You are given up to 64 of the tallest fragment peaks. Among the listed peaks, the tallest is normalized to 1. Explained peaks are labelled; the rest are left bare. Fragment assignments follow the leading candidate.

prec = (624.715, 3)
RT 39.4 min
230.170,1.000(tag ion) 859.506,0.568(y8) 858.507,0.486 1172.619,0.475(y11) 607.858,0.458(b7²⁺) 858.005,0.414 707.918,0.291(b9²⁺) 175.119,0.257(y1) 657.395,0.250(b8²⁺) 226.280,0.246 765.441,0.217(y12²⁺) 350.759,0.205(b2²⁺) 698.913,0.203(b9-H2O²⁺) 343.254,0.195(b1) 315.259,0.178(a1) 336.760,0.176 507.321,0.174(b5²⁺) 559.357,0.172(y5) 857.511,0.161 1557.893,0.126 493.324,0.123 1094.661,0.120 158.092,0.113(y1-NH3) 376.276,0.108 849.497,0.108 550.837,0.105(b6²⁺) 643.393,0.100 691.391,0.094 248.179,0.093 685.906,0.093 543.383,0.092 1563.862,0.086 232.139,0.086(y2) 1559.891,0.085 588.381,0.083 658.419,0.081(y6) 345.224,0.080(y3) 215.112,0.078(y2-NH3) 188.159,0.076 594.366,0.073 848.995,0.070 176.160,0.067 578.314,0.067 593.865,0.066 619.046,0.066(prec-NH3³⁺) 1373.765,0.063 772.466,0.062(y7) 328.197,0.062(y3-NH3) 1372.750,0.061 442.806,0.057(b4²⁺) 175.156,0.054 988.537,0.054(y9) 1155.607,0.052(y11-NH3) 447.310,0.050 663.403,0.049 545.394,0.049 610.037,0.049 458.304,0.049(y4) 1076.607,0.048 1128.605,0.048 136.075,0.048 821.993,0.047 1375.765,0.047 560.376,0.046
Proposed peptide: [TMT6plex]-IK[TMT6plex]PSESNVTILGR (prob. 0.99)
Monoisotopic mass: 1871.1246 Da
Share of listed intensity explained: 59%
Cleavages seen: 11 of 12
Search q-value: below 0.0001
Organism: Homo sapiens
Measured neutral mass: 1871.123 Da

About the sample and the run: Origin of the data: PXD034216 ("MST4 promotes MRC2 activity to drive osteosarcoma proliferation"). Derived from Homo sapiens. Recorded for this sample: strain: SaOS-2; material: osteosarcoma cells; tmt mix: MST4 overexpression and empty vector control, three replicates each. Digestion enzyme: trypsin. The instrument in this experiment was Orbitrap Fusion; ions were fragmented by HCD.